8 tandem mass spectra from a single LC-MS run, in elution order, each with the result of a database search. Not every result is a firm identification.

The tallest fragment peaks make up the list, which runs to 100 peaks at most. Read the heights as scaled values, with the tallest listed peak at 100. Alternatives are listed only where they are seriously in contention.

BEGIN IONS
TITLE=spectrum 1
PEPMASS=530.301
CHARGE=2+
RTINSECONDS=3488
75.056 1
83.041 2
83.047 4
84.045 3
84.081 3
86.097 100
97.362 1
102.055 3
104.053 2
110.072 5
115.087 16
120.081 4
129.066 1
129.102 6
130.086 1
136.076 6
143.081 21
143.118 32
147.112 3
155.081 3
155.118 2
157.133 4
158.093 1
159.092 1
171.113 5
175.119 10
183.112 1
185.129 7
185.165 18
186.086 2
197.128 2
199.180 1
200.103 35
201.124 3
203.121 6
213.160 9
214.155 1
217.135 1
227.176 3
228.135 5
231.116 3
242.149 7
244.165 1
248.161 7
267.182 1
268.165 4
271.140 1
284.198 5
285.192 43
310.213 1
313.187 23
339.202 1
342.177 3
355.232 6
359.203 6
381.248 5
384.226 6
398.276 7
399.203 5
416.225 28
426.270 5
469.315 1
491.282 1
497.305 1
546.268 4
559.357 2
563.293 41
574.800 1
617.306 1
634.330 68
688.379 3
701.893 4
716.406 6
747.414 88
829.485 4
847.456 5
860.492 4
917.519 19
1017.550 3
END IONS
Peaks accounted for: y1 +R = 175.119 | y3 +PS = 359.203 | y4 +G = 416.225 | y5 +F = 563.293 | y6 +A = 634.330 | y7 +L = 747.414 | y8 +I = 860.492 | y9 +G = 917.519 | b2 +AA = 143.081 | b3 +G = 200.103 | b4 +I = 313.187 | b5 +L = 426.270 | b6 +A = 497.305 | y1-NH3 = 158.093 | y3-NH3 = 342.177 | y4-NH3 = 399.203 | y5-NH3 = 546.268 | y6-NH3 = 617.306 | a2 = 115.087 | a4 = 285.192 | a5 = 398.276 | a6 = 469.315 | internal AG = 129.066 | internal GI-CO = 143.118 | internal GP = 155.081 | internal LA-CO = 157.133 | internal GI = 171.113 | internal LA = 185.129 | internal IL-CO = 199.180 | internal IL = 227.176 | internal AGI = 242.149 | internal GIL = 284.198 | internal AGIL = 355.232 | imm L/I = 86.097 | imm F = 120.081
Sequence: AAGILAFGPSR (confidence 99%)
Molecular formula: C48H78N14O13; Calculated monoisotopic mass: 1058.5873 Da; Order taken from the database: P9-S10

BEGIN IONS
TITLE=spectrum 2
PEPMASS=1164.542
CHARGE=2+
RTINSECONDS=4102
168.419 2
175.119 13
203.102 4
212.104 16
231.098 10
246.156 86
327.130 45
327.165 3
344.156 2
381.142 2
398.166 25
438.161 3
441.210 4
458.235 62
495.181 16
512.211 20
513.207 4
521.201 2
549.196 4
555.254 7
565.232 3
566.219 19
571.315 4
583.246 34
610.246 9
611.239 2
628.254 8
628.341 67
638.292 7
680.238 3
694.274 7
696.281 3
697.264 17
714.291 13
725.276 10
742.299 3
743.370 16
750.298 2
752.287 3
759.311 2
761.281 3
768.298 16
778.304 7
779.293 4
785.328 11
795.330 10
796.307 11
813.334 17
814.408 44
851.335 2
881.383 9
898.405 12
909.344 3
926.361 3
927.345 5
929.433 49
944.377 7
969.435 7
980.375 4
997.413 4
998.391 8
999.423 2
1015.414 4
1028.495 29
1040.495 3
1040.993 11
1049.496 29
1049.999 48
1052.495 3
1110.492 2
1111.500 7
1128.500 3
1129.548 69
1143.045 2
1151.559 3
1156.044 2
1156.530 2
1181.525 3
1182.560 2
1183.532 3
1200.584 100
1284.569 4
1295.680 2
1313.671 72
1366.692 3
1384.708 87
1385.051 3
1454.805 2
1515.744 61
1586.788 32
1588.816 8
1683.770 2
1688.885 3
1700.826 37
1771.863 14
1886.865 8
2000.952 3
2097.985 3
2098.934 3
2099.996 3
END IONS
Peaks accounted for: y1 +R = 175.119 | y2 +A = 246.156 | y4 +PD = 458.235 | y5 +L = 571.315 | y6 +G = 628.341 | y7 +D = 743.370 | y8 +A = 814.408 | y9 +D = 929.433 | y10 +V = 1028.495 | y11 +T = 1129.548 | y12 +A = 1200.584 | y13 +L = 1313.671 | y14 +A = 1384.708 | y15 +M = 1515.744 | y16 +A = 1586.788 | y17 +N = 1700.826 | y18 +A = 1771.863 | y21 +PND = 2097.985 | y21++ = 1049.496 | b2 +TE = 231.098 | b6 = 628.254 | b7 +N = 742.299 | b8 +A = 813.334 | b9 +M = 944.377 | b10 +A = 1015.414 | b11 +L = 1128.500 | y3-NH3 = 344.156 | y4-NH3 = 441.210 | y14-H2O = 1366.692 | y21-H2O++ = 1040.495 | y21-NH3++ = 1040.993 | b6-H2O = 610.246 | b7-NH3 = 725.276 | b8-H2O = 795.330 | b8-NH3 = 796.307 | b9-H2O = 926.361 | b9-NH3 = 927.345 | b10-H2O = 997.413 | b10-NH3 = 998.391 | b11-H2O = 1110.492 | b12-H2O = 1181.525 | a2 = 203.102 | internal PN = 212.104 | internal PND = 327.130 | internal PNDA = 398.166 | internal PNDAN = 512.211 | internal PNDANA = 583.246 | y21++ iso1 = 1049.999
Sequence: TEPNDANAMALATVDADGLPDAR (confidence 99%)
Molecular formula: C95H154N28O38S; Calculated monoisotopic mass: 2327.0700 Da; Order taken from the database: T1-E2, P3-D5, P20-D21

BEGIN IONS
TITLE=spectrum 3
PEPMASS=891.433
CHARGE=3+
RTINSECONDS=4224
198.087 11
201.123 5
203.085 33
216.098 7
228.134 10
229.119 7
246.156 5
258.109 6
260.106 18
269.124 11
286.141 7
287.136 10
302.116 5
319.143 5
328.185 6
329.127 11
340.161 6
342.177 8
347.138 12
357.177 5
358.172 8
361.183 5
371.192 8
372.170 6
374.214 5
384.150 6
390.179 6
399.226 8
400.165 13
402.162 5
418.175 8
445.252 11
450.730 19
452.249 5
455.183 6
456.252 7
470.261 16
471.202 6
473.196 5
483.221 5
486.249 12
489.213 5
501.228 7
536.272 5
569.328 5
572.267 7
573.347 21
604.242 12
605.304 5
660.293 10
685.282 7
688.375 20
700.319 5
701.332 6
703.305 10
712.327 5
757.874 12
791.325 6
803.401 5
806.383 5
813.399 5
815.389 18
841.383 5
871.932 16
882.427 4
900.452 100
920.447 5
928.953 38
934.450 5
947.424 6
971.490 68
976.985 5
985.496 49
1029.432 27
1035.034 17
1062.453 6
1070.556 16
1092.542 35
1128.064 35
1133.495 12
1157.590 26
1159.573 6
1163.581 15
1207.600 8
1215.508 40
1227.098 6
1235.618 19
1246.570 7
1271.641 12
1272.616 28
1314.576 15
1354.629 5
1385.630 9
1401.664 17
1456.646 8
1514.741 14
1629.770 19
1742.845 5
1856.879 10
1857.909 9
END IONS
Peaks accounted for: y2 +AR = 246.156 | y3 +Q = 374.214 | y4 +A = 445.252 | y5 +K = 573.347 | y6 +D = 688.375 | y7 +D = 803.401 | y8 +P = 900.452 | y8++ = 450.730 | y9 +A = 971.490 | y9++ = 486.249 | y10 +V = 1070.556 | y11 +S = 1157.590 | y12 +D = 1272.616 | y13 +E = 1401.664 | y13++ = 701.332 | y14 +L = 1514.741 | y14++ = 757.874 | y15 +D = 1629.770 | y15++ = 815.389 | y16 +L = 1742.845 | y16++ = 871.932 | y17++ +N = 928.953 | y18++ +I = 985.496 | y19++ +V = 1035.034 | y20++ +D = 1092.542 | y21++ +A = 1128.064 | y22++ +A = 1163.581 | b2 +MA = 203.085 | b3 +G = 260.106 | b4 +S = 347.138 | b5 +A = 418.175 | b6 +A = 489.213 | b7 +D = 604.242 | b8 +V = 703.305 | b13 = 1271.641 | y15-H2O++ = 806.383 | y17-NH3++ = 920.447 | y18-NH3++ = 976.985 | y24-NH3++ = 1227.098 | b4-H2O = 329.127 | b5-H2O = 400.165 | b6-H2O = 471.202 | a4 = 319.143 | a5 = 390.179 | internal AGS-H2O = 198.087 | internal LD-CO = 201.123 | internal AGS = 216.098 | internal IN = 228.134 | internal LD = 229.119 | internal AAD = 258.109 | internal ADV = 286.141 | internal AGSA = 287.136 | internal DVI = 328.185 | internal AADV = 357.177 | internal ADVI = 399.226
Sequence: MAGSAADVINLDLEDSVAPDDKAQAR (confidence 99%)
Molecular formula: C110H182N32O43S; Calculated monoisotopic mass: 2671.2759 Da; Order taken from the database: M1-A2, A25-R26

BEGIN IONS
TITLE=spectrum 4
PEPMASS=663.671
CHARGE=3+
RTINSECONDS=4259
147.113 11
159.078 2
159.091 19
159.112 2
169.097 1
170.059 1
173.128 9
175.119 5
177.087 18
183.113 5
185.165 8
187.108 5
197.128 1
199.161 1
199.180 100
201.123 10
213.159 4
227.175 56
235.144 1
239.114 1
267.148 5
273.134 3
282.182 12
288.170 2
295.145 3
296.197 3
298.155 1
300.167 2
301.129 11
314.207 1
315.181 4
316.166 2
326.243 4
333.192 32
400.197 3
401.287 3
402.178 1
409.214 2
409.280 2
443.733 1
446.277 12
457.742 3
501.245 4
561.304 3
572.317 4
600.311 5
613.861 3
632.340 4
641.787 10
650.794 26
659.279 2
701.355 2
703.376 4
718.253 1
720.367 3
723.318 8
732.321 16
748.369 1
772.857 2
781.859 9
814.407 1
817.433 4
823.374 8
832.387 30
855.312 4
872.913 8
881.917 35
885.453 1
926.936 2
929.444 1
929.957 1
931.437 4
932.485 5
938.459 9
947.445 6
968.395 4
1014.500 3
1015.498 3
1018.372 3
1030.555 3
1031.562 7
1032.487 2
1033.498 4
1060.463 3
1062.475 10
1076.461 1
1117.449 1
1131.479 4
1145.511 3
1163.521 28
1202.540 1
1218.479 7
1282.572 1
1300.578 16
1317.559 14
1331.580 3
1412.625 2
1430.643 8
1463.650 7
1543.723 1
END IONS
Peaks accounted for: y1 +K = 147.113 | y2 +W = 333.192 | y3 +I = 446.277 | y4 +D = 561.304 | y5 +A = 632.340 | y6 +A = 703.376 | y8 +DE = 947.445 | y9 +D = 1062.475 | y10 +T = 1163.521 | y11 +H = 1300.578 | y11++ = 650.794 | y12 +Y = 1463.650 | y12++ = 732.321 | y13++ +V = 781.859 | y14++ +T = 832.387 | y15++ +V = 881.917 | y16++ +L = 938.459 | b2 +LL = 227.175 | b3 +V = 326.243 | b14 = 1543.723 | y2-H2O = 315.181 | y2-NH3 = 316.166 | y7-H2O = 814.407 | y8-H2O = 929.444 | y10-H2O = 1145.511 | y11-H2O = 1282.572 | y11-H2O++ = 641.787 | y12-H2O++ = 723.318 | y13-H2O++ = 772.857 | y14-H2O++ = 823.374 | y15-H2O++ = 872.913 | b4-H2O = 409.280 | a2 = 199.180 | internal VT-CO = 173.128 | internal VT-H2O = 183.113 | internal LV-CO = 185.165 | internal VT = 201.123 | internal LV = 213.159 | internal HT = 239.114 | internal YH-CO = 273.134 | internal LVT-H2O = 296.197 | internal YH = 301.129 | internal LVT = 314.207 | internal VYH = 400.197 | internal YHT = 402.178 | internal TVYH = 501.245 | imm W = 159.091
Sequence: LLVTVYHTDDEAADIWK (confidence 50%) or LLVTVYHTDDEAADLWK (confidence 50%)
The I/L forms fit the peaks equally well.

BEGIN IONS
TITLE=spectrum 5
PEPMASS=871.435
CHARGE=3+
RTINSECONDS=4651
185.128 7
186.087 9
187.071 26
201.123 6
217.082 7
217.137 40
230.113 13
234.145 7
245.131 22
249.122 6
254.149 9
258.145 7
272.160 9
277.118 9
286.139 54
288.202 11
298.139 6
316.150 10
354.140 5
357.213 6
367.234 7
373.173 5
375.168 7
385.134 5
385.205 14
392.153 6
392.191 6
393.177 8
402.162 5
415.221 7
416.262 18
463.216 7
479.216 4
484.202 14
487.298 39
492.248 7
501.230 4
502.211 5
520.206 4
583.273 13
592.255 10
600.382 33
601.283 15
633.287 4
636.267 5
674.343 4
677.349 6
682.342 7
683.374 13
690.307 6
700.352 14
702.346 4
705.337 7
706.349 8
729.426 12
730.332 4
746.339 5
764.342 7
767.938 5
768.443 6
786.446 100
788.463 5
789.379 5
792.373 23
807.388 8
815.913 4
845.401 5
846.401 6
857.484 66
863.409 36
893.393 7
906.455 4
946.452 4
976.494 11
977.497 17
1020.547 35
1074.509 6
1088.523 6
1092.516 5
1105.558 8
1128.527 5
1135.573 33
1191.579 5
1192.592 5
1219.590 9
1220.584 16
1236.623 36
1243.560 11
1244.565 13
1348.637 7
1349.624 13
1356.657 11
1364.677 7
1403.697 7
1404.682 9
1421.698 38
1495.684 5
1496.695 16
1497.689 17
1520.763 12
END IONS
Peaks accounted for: y2 +IR = 288.202 | y3 +Q = 416.262 | y4 +A = 487.298 | y5 +I = 600.382 | y6 +E = 729.426 | y7 +G = 786.446 | y8 +A = 857.484 | y9 +Y = 1020.547 | y10 +D = 1135.573 | y11 +T = 1236.623 | y12 +Q = 1364.677 | y13 +G = 1421.698 | y14 +V = 1520.763 | b2 +GE = 187.071 | b3 +V = 286.139 | b4 +V = 385.205 | b6 +SE = 601.283 | b7 +V = 700.352 | b8 +Y = 863.409 | b10 +TQ = 1092.516 | b11 +V = 1191.579 | y7-H2O = 768.443 | y11-NH3 = 1219.590 | y13-H2O = 1403.697 | y13-NH3 = 1404.682 | y13-H2O++ = 702.346 | y15-H2O++ = 815.913 | b6-H2O = 583.273 | b7-H2O = 682.342 | b8-H2O = 845.401 | b9-H2O = 946.452 | b10-H2O = 1074.509 | a3 = 258.145 | a4 = 357.213 | internal IA = 185.128 | internal GQ = 186.087 | internal SE = 217.082 | internal TQ = 230.113 | internal VSE-H2O = 298.139 | internal VSE = 316.150 | internal YTQ-H2O = 375.168 | internal YTQ = 393.177 | internal GQTD = 402.162 | internal EVVS = 415.221 | internal SEVY = 479.216 | internal VYTQ = 492.248 | b11 iso1 = 1192.592
Sequence: GEVVSEVYTQVGQTDYAGEIAQIR (confidence 99%)
Molecular formula: C113H178N30O41; Calculated monoisotopic mass: 2611.2766 Da; Order taken from the database: G1-E2, S5-E6, T9-Q10, I23-R24
Looks chimeric with: MIFEDQLASLENDSK, charge 2, m/z 870.41; its peaks: y2 = 234.145 | b2 = 245.131 | y4 = 463.216 | y5 = 592.255 | b5 = 636.267 | y6 = 705.337 | y7 = 792.373 | y9 = 976.494 | y13 = 1495.684

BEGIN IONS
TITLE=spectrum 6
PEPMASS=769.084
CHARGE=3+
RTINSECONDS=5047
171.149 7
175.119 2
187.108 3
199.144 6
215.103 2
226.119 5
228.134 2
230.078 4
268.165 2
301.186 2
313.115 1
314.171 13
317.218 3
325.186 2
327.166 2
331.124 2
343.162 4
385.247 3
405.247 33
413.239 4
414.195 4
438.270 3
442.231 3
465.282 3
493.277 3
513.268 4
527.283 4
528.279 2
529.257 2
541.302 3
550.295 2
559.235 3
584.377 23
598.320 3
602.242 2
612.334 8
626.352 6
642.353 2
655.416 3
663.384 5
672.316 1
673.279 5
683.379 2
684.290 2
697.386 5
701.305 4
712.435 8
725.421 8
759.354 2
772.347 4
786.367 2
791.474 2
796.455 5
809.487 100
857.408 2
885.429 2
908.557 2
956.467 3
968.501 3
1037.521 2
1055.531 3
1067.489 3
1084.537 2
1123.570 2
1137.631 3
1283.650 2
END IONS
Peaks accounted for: y3 +GIK = 317.218 | y6 +PGI = 584.377 | y7 +A = 655.416 | y8 +G = 712.435 | y9 +P = 809.487 | y9++ = 405.247 | y10 +V = 908.557 | y12 +DN = 1137.631 | b2 +VV = 199.144 | b3 +D = 314.171 | b4 +V = 413.239 | b5 +Q = 541.302 | b6 +A = 612.334 | b7 +L = 725.421 | b8 +A = 796.455 | b10 +GD = 968.501 | b11 +S = 1055.531 | b13 +ID = 1283.650 | b11-H2O = 1037.521 | a2 = 171.149 | a4 = 385.247 | internal VD-CO = 187.108 | internal VD = 215.103 | internal PGA = 226.119 | internal VQ = 228.134 | internal DN = 230.078 | internal PGI = 268.165 | internal VPGA = 325.186 | internal AGDS = 331.124 | internal DVQ = 343.162 | internal PGIGI = 438.270 | internal VDVQ = 442.231 | internal PGAPGI = 493.277
Sequence: VVDVQALAGDSIDNVPGAPGIGIK (confidence 99%)
Molecular formula: C101H169N27O34; Calculated monoisotopic mass: 2304.2325 Da; Order taken from the database: G9-D10, P19-I21, G22-K24

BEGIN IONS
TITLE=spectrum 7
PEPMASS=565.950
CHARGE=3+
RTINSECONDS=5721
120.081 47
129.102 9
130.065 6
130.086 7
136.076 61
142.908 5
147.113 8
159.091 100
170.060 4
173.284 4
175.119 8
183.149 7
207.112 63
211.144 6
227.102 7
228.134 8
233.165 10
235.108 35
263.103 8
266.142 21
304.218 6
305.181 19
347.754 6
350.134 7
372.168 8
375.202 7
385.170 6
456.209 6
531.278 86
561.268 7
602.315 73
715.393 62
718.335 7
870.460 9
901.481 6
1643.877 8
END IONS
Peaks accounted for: y1 +K = 147.113 | y3 +SA = 305.181 | y5 +PE = 531.278 | y5++ = 266.142 | y6 +A = 602.315 | y7 +L = 715.393 | y8 +W = 901.481 | b2 +AY = 235.108 | b3 +D = 350.134 | y1-H2O = 129.102 | y1-NH3 = 130.086 | a2 = 207.112 | internal PE = 227.102 | internal IN = 228.134 | internal DF = 263.103 | internal NAW = 372.168 | internal FIN = 375.202 | internal APES = 385.170 | imm F = 120.081 | imm Y = 136.076 | imm W = 159.091
Sequence: AYDFINAWLAPESAK (confidence 99%)
Molecular formula: C80H114N18O23; Calculated monoisotopic mass: 1694.8304 Da; Order taken from the database: A1-Y2, F4-A7, P11-E12, S13-A14

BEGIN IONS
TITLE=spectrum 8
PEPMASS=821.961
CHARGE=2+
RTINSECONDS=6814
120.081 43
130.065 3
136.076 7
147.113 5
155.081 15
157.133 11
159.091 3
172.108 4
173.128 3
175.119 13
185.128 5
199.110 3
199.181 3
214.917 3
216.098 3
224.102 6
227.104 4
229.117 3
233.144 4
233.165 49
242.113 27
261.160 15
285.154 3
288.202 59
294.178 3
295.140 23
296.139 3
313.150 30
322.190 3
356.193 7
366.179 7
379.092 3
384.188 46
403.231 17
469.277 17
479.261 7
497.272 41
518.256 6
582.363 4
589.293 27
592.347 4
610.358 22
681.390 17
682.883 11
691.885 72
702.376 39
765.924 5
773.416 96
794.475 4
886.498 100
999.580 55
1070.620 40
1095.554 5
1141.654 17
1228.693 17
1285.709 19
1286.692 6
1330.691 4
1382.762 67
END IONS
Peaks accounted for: y1 +R = 175.119 | y2 +L = 288.202 | y3 +D = 403.231 | y4 +D = 518.256 | y5 +A = 589.293 | y6 +L = 702.376 | y7 +A = 773.416 | y8 +L = 886.498 | y9 +L = 999.580 | y10 +A = 1070.620 | y11 +A = 1141.654 | y12 +S = 1228.693 | y13 +G = 1285.709 | y14 +P = 1382.762 | y14++ = 691.885 | b2 +LF = 261.160 | y14-H2O++ = 682.883 | a2 = 233.165 | internal PG = 155.081 | internal AL-CO = 157.133 | internal AL = 185.128 | internal GSA = 216.098 | internal PGS-H2O = 224.102 | internal DL = 229.117 | internal PGS = 242.113 | internal PGSA = 313.150 | internal PGSAA = 384.188 | internal PGSAAL = 497.272 | imm F = 120.081
Sequence: LFPGSAALLALADDLR (confidence 99%)
Molecular formula: C75H123N19O22; Calculated monoisotopic mass: 1641.9090 Da; Order taken from the database: L1-F2

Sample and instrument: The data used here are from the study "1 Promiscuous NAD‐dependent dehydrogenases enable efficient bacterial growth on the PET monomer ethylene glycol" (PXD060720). The sample analysed here came from Paracoccus denitrificans SD1. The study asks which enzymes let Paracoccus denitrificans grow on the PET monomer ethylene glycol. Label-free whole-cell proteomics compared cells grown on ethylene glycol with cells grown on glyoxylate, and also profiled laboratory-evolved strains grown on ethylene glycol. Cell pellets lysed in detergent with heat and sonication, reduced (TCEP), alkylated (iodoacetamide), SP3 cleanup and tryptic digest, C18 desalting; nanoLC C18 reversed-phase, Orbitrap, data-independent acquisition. Conditions of this sample: material: cells. The digestion used trypsin. The fragmentation method was HCD, and the measurements were made on Orbitrap Exploris 480.